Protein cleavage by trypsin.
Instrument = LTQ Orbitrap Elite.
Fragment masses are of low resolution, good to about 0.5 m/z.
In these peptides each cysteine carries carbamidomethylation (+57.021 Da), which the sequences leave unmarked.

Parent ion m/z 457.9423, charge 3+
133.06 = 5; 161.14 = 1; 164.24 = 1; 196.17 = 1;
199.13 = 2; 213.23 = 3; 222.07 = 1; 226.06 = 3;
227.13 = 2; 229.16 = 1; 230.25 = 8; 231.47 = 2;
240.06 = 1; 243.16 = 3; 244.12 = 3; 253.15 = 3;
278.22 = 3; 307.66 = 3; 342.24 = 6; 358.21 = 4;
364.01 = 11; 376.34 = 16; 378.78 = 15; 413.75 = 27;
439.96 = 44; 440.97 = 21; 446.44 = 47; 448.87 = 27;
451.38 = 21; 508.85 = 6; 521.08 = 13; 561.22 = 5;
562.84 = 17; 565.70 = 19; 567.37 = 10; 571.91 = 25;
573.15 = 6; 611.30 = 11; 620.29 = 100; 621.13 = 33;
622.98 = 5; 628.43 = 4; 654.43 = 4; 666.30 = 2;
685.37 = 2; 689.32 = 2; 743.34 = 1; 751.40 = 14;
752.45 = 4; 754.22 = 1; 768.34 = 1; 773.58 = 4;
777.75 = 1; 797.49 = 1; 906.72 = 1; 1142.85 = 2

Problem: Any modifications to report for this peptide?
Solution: Yes, the peptide carries a SILAC label on K1, a SILAC label on K6 and a heavy SILAC label on R13.

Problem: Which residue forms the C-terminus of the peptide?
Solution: Arginine, symbol R.

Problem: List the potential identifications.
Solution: K[Label:2H(4)]PTSAK[Label:2H(4)]PSSTTPR[Label:13C(6)] (confidence 99%)

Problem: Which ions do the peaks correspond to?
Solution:
m/z 278.22: y2
m/z 567.37: y5
m/z 654.43: y6
m/z 751.40: y7
m/z 376.34: y7²⁺
m/z 521.08: y10²⁺
m/z 571.91: y11²⁺
m/z 620.29: y12²⁺
m/z 230.25: b2
m/z 446.44: b9²⁺
m/z 562.84: y11-H2O²⁺
m/z 611.30: y12-H2O²⁺
m/z 213.23: b2-NH3
m/z 752.45: y7 isotope

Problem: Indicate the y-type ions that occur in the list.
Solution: y2, y5, y6, y7, y10, y11 and y12.

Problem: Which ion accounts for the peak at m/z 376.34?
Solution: Identity of m/z 376.34: y7²⁺ - the last 7 residues (PSSTTPR), charge 2+.